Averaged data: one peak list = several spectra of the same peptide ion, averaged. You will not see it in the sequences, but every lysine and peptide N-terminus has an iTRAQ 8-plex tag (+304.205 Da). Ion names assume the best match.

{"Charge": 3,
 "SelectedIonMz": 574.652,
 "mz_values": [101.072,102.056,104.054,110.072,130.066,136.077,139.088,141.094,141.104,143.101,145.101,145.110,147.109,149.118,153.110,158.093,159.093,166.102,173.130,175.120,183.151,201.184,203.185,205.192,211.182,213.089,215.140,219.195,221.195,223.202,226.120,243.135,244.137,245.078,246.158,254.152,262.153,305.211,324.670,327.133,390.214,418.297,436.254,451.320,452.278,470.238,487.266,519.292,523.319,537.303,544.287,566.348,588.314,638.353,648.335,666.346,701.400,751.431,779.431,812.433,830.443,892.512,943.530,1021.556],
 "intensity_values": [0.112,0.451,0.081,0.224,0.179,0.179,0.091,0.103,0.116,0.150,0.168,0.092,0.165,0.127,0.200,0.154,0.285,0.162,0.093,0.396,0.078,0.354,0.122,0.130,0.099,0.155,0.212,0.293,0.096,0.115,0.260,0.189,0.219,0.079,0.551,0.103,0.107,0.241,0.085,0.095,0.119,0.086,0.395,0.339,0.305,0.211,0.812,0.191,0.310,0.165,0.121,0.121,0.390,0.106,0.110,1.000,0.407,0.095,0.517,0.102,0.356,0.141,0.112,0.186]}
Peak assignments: y1 +R = 175.120; y2 +S = 262.153; y3 +Q = 390.214; y4 +P = 487.266; y4 2+ = 244.137; y5 +T = 588.314; y6 +L = 701.400; y7 +E = 830.443; y8 +L = 943.530; b1 +M = 436.254; b2 +T = 537.303; b3 +E = 666.346; b4 +L = 779.431; b5 +L = 892.512; b6 +E = 1021.556; y1-NH3 = 158.093; y4-NH3 = 470.238; y7-H2O = 812.433; b2-H2O = 519.292; b3-H2O = 648.335; a3 = 638.353; a4 = 751.431; internal-LT = 215.140; internal-PQ = 226.120; internal-EL = 243.135; imm. Q = 101.072; imm. E = 102.056; imm. M = 104.054; intact tag = 305.211
Call: MTELLELTPQSR 99%
PTMs: only the fixed ones
Formula: C67[13C]7H128N19[15N]O24S
Intensity explained: 57%
Bonds covered: 11 of 11
Protein's organism: Escherichia coli
Residues the ladder does not order: none

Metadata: The sample under study is from Escherichia coli. Fragmented by HCD.